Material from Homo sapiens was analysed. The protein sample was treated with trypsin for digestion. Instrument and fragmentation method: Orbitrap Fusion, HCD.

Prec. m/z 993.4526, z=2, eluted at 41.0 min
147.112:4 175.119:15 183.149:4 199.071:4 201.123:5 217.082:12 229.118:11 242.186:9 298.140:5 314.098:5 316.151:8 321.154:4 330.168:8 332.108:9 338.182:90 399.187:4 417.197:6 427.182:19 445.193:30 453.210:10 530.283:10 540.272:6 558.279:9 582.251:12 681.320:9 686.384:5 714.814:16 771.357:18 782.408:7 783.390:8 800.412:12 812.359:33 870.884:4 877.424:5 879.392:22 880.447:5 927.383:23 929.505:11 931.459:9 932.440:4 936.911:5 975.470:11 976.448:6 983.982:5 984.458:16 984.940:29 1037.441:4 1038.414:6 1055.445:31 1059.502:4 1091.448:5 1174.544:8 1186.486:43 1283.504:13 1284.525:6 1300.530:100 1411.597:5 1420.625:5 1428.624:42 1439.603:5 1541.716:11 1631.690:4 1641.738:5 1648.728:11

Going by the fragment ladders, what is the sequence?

The uncharged mass of the precursor at m/z 993.4526 (2+) is 1984.891 Da.

Start at 19.018 (water plus a proton) and follow the y series from the C-terminus:
y1 175.119: +156.101 = R
y2 338.182: +163.063 = Y
y3 453.210: +115.028 = D
y4 582.251: +129.041 = E
y5 681.320: +99.069 = V
y6 812.359: +131.039 = M
y7 927.383: +115.024 = D
y8 1055.445: +128.062 = Q
y9 1186.486: +131.041 = M
y10 1300.530: +114.044 = N
y11 1428.624: +128.094 = K
y12 1541.716: +113.092 = L/I
From the last y ion to the intact peptide (MH+): 444.18 = a stretch of undetermined residues

b ions: N-terminus first, starting mass one proton (1.007):
b2 229.118: +228.111 = a gap that fits D + L/I, or E + V, or M + P (order open)
b3 316.151: +87.033 = S
b4 445.193: +129.042 = E
b5 558.279: +113.086 = L/I
b7 800.412: +242.133 = a gap that fits E + L/I, or K + N (order open)
b8 931.459: +131.047 = M
b9 1059.502: +128.043 = Q
b10 1174.544: +115.042 = D
b(n) 1648.728: +474.184 = a stretch of undetermined residues
From the end of the b ladder to the whole peptide (MH+, less water): 319.16 = a gap that fits R + Y (order open)

The steps fix (228.111 Da)SELKNMQDMVEDYR, where a mass stands for residues that they leave open. Read L as L or I.

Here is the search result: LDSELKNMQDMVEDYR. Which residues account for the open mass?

228.111: LD, 228.111 by calculation
Peptide mass: 1984.887 Da (calculated).

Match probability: 0.99
Fragment matches: y1 (175.119); int SE-H2O (199.071); a2 (201.123); int SE (217.082); b2 (229.118); int LK (242.186); b3-H2O (298.140); int DSE-H2O (314.098); b3 (316.151); y2-NH3 (321.154); int SEL (330.168); int DSE (332.108); y2 (338.182); a4 (417.197); b4-H2O (427.182); b4 (445.193); y3 (453.210); a5 (530.283); b5-H2O (540.272); b5 (558.279); y4 (582.251); y5 (681.320); y11(2+) (714.814); y12(2+) (771.357); b7-H2O (782.408); b7-NH3 (783.390); b7 (800.412); y6 (812.359); y14-NH3(2+) (870.884); y14(2+) (879.392); y7 (927.383); b8 (931.459); y15(2+) (936.911); p-H2O(2+) (984.458); p-NH3(2+) (984.940); y8-H2O (1037.441); y8-NH3 (1038.414); y8 (1055.445); b9 (1059.502); b10 (1174.544); y9 (1186.486); y10-NH3 (1283.504); y10 (1300.530); y11-NH3 (1411.597); y11 (1428.624); y12 (1541.716); b14-NH3 (1631.690); b14 (1648.728)